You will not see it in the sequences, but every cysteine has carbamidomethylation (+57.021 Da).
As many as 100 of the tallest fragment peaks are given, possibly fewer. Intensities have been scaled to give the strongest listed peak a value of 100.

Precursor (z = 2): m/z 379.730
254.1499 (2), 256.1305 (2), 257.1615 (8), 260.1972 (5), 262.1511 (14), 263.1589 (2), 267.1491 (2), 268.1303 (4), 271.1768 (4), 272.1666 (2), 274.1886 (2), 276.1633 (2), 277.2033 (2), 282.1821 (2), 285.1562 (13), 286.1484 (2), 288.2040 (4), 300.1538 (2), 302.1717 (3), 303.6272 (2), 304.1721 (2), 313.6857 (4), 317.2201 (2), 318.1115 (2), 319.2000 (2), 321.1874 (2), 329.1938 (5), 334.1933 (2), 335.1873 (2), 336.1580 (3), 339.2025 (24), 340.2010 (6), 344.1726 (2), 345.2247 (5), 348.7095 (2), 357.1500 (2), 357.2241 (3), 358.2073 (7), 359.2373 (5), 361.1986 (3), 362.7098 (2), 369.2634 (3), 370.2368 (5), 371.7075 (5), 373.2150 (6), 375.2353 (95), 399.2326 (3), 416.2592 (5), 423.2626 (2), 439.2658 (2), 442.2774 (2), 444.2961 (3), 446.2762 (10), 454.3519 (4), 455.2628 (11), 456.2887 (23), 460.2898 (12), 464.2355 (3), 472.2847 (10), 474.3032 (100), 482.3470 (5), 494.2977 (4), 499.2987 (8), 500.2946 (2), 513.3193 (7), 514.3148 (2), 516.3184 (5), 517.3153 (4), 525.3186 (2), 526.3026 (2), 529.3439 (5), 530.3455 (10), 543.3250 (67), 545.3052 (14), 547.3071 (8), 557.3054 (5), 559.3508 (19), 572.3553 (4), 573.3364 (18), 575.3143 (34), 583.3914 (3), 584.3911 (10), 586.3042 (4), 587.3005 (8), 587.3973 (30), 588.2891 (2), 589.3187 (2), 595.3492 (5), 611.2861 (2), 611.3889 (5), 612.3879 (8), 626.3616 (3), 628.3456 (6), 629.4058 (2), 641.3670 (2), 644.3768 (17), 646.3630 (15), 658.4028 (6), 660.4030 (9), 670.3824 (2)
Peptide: GNIVLSR
Match probability: 80%
Could also be: something else, probability 20%
Annotated peaks:
257.1615,a3
262.1511,y2
268.1303,b3-NH3
285.1562,b3
357.2241,y3-H2O
358.2073,y3-NH3
375.2353,y3
456.2887,y4-H2O
474.3032,y4

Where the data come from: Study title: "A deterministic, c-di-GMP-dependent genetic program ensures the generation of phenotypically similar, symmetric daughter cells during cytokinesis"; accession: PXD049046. This one is from Myxococcus xanthus. Sample conditions: material: cells; treatment: biotin 100 µM and cephalexin 35 µg/ml; time: 4 h; medium: 1% CTT liquid medium; extract: streptavidin enrichment of biotinylated proteins, on-bead tryptic digest. Enzyme: trypsin. Setup: Orbitrap Exploris 480, HCD.